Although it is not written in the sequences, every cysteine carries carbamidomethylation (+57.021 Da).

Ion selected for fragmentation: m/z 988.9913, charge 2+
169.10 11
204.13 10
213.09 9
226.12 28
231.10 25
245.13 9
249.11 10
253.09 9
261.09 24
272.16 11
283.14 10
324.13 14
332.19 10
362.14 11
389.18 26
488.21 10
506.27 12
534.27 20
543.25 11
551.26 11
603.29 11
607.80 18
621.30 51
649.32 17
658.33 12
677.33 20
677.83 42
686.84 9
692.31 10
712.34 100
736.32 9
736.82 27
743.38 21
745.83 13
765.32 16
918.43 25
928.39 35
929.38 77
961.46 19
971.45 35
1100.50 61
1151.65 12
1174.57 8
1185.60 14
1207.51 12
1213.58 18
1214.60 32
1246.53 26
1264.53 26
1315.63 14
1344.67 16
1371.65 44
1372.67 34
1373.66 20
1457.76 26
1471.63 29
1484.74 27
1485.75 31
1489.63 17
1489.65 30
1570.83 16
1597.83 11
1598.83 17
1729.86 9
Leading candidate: RPASNADPYQITGIIMET (0.90)
Chemical formula: C85H137N23O29S; Precursor mass error: +0.4 ppm; Share of listed intensity explained: 35%; Backbone bonds with an ion: 7 of 17; Protein: Glutamine synthetase (SMACR_06609, A0A8S8ZPY6); Protein's organism: Sordaria macrospora; Precursor neutral mass: 1975.968 Da; Peptide ends: one end was not made by the enzyme
Peak assignments:
169.10 11 n/a
204.13 10 n/a
213.09 9 n/a
226.12 28 n/a
231.10 25 y2-H2O+
245.13 9 n/a
249.11 10 y2+
253.09 9 n/a
261.09 24 n/a
272.16 11 int. ITG
283.14 10 n/a
324.13 14 n/a
332.19 10 n/a
362.14 11 y3-H2O+
389.18 26 int. PYQ
488.21 10 n/a
506.27 12 n/a
534.27 20 n/a
543.25 11 n/a
551.26 11 n/a
603.29 11 n/a
607.80 18 n/a
621.30 51 n/a
649.32 17 b12-NH3++
658.33 12 n/a
677.33 20 b13-H2O++
677.83 42 b13-NH3++
686.84 9 n/a
692.31 10 n/a
712.34 100 b7+
736.32 9 n/a
736.82 27 n/a
743.38 21 n/a
745.83 13 n/a
765.32 16 n/a
918.43 25 n/a
928.39 35 n/a
929.38 77 n/a
961.46 19 n/a
971.45 35 n/a
1100.50 61 b10+
1151.65 12 n/a
1174.57 8 n/a
1185.60 14 a11+
1207.51 12 n/a
1213.58 18 b11+
1214.60 32 n/a
1246.53 26 n/a
1264.53 26 n/a
1315.63 14 n/a
1344.67 16 n/a
1371.65 44 b13+
1372.67 34 n/a
1373.66 20 n/a
1457.76 26 n/a
1471.63 29 n/a
1484.74 27 b14+
1485.75 31 b14+ iso1
1489.63 17 n/a
1489.65 30 n/a
1570.83 16 n/a
1597.83 11 b15+
1598.83 17 b15+ iso1
1729.86 9 n/a

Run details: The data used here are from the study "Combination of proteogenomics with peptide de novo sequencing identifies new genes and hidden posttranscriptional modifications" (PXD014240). Sample: Sordaria macrospora. Recorded for this sample: strain: R19027 (wild type); genotype: wild type; genome: PRJNA391581; material: mycelium; time: 7 days; medium: BMM liquid medium; method: trypsin digestion, pH 8. Cleaved with trypsin.